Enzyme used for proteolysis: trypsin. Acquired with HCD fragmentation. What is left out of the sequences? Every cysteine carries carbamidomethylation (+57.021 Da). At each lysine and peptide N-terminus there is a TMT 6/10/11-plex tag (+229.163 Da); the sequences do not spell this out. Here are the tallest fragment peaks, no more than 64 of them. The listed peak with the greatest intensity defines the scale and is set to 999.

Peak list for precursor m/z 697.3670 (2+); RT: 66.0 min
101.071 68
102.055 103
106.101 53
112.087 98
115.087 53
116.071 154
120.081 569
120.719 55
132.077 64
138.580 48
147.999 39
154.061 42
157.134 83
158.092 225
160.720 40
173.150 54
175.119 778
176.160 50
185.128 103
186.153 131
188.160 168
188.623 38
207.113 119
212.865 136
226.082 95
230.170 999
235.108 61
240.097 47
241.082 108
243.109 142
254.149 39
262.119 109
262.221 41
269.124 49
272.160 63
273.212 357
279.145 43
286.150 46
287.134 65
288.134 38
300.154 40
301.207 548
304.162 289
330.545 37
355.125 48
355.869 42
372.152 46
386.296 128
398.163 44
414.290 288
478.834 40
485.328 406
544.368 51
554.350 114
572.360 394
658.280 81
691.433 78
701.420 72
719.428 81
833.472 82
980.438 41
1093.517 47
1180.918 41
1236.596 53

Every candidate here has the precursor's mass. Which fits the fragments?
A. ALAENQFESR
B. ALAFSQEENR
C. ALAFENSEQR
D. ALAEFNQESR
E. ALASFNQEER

E, sequence ALASFNQEER.

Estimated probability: 0.99
Fragment assignments:
| m/z | ion |
|---|---|
| 101.071 | Q immonium |
| 102.055 | E immonium |
| 112.087 | R-NH3 immonium |
| 120.081 | F immonium |
| 157.134 | internal LA-CO |
| 158.092 | y1-NH3 |
| 175.119 | y1 |
| 185.128 | internal LA |
| 207.113 | internal SF-CO |
| 230.170 | tag ion |
| 235.108 | internal SF |
| 243.109 | internal NQ |
| 254.149 | internal LAS-H2O |
| 262.119 | internal FN |
| 272.160 | internal LAS |
| 273.212 | a1 |
| 286.150 | y2-H2O |
| 287.134 | y2-NH3 |
| 301.207 | b1 |
| 304.162 | y2 |
| 372.152 | internal NQE |
| 386.296 | a2 |
| 414.290 | b2 |
| 485.328 | b3 |
| 544.368 | a4 |
| 554.350 | b4-H2O |
| 572.360 | b4 |
| 658.280 | y5-NH3 |
| 691.433 | a5 |
| 701.420 | b5-H2O |
| 719.428 | b5 |
| 833.472 | b6 |
| 980.438 | y8 |
| 1093.517 | y9 |